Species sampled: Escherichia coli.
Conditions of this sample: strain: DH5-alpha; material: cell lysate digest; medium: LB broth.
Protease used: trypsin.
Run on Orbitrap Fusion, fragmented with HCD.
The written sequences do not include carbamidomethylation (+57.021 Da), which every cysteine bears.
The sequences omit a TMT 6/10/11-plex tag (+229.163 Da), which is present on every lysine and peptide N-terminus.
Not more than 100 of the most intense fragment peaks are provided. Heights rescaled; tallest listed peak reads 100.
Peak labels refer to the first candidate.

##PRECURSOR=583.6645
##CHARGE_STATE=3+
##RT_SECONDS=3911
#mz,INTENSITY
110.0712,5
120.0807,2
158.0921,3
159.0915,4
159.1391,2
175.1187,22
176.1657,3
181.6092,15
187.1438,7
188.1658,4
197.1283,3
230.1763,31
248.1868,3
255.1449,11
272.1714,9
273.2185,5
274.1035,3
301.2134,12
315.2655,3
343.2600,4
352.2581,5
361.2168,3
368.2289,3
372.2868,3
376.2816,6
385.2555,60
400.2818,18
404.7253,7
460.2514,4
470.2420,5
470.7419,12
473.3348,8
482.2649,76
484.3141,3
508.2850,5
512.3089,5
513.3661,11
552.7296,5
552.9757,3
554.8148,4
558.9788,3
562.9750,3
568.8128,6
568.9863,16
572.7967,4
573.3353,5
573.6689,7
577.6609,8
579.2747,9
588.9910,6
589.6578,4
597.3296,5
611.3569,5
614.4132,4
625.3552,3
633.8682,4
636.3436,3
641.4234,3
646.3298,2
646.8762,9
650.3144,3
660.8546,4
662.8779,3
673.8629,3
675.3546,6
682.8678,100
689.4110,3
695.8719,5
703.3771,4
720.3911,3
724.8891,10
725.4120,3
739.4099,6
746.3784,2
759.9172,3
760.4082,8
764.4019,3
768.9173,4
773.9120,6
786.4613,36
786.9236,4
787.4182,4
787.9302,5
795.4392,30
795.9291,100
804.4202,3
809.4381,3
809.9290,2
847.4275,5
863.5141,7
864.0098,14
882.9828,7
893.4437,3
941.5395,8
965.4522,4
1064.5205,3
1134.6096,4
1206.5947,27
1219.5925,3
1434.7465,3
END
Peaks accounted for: 158.0921 is y1-NH3, 175.1187 is y1, 255.1449 is y2-NH3, 272.1714 is y2, 368.2289 is y3-NH3, 385.2555 is y3, 577.6609 is precursor-H2O(3+), 614.4132 is b4, 675.3546 is y12(2+), 724.8891 is y13(2+), 941.5395 is y8, 1219.5925 is y11-NH3
Suggested sequence: AVITGDVTQIDLPR and a sodium ion in place of a proton (+21.982 Da), position not fixed by the fragments [probable, 90%]
From protein: PhoH-like protein (ybeZ, P0A9K5) | Location: 265-278 | Taxon: Escherichia coli